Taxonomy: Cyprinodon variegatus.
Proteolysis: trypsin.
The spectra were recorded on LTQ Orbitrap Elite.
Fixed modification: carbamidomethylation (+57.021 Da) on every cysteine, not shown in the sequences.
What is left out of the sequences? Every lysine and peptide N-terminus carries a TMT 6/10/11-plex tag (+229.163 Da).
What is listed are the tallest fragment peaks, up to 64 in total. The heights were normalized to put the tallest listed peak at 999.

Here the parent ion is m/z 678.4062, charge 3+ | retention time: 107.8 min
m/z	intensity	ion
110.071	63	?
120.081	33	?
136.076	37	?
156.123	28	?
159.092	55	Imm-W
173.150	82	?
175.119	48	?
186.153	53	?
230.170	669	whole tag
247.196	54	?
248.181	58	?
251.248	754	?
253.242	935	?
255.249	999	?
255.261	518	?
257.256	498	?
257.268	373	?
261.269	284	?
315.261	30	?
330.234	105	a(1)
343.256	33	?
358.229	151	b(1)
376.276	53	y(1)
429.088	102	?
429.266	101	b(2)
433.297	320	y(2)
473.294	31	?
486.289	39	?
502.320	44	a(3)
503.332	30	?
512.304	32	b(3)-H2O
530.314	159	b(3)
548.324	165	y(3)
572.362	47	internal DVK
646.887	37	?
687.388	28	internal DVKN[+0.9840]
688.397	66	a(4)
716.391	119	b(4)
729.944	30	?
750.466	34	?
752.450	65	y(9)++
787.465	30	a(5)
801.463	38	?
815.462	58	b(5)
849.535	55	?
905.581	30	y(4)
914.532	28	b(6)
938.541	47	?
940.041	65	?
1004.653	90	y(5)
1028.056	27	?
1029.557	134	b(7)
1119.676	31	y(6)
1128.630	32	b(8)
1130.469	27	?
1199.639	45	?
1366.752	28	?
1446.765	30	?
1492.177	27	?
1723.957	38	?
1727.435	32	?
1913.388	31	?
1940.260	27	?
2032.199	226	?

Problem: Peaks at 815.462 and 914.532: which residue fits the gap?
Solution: The observed gap, 99.070, agrees with the residue mass of valine (V), 99.068.

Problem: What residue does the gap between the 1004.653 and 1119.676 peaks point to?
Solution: The observed gap, 115.023, agrees with the residue mass of aspartate (D), 115.027.

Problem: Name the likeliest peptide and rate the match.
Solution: QATWVVDVKN[+0.9840]GK
Probability: 99%